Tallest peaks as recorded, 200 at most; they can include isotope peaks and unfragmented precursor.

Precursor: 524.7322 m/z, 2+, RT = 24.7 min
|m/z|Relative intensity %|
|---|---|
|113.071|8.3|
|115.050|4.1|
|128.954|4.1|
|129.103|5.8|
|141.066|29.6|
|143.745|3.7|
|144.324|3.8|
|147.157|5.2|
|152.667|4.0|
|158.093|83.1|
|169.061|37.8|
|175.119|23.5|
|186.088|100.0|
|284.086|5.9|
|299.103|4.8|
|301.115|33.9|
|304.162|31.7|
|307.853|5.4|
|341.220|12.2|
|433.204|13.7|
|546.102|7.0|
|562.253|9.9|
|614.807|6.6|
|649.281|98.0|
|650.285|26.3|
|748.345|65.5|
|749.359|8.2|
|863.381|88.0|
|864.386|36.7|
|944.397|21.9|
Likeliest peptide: NADVSEEER (99%)
Mods: none
Molecular formula: C40H65N13O20
Monoisotopic mass: 1047.4469 Da
Precursor error: +2.8 ppm
Intensity explained: 83%
Protein match: SUMO-activating enzyme subunit 2 (UBA2, Q9UBT2)
Location: 600-608
Taxon: Homo sapiens
Residues the ladder does not order: N1-A2
Matched peaks:
| m/z | ion |
|---|---|
| 175.119 | y1 |
| 304.162 | y2 |
| 433.204 | y3 |
| 562.253 | y4 |
| 649.281 | y5 |
| 748.345 | y6 |
| 863.381 | y7 |
| 186.088 | b2 |
| 301.115 | b3 |
| 169.061 | b2-17 |
| 284.086 | b3-17 |
| 158.093 | a2 |
| 650.285 | y5 iso1 |
| 864.386 | y7 iso1 |

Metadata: The sample was obtained from Homo sapiens. Fragmentation was done with HCD.